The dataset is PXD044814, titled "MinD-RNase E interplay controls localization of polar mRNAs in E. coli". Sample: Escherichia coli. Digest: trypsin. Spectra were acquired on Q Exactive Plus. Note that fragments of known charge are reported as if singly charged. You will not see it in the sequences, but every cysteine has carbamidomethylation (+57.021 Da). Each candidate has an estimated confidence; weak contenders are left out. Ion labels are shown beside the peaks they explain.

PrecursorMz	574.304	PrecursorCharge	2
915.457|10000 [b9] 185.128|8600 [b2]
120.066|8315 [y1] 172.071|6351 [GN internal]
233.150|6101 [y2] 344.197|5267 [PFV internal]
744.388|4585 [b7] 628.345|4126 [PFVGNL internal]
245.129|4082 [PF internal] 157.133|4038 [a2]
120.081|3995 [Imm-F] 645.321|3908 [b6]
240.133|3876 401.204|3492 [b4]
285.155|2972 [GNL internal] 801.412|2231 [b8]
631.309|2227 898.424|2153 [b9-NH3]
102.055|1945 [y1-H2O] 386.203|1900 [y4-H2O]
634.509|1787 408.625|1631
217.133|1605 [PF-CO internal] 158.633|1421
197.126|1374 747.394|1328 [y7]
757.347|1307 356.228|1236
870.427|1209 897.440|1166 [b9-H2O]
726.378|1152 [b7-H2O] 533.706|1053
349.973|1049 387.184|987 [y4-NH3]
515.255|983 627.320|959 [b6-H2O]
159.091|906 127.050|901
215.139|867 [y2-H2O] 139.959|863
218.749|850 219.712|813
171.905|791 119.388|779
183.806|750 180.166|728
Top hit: IATDPFVGNLT
Certainty: very strong
PTMs: none; Calculated monoisotopic mass: 1146.5921 Da; Bonds covered: 7 of 10; From protein: Elongation factor G (fusA, P0A6N0); Residues: 324-334; Specificity: one end was not made by the enzyme; Residues the ladder does not order: I1-A2, T3-D4, P5-F6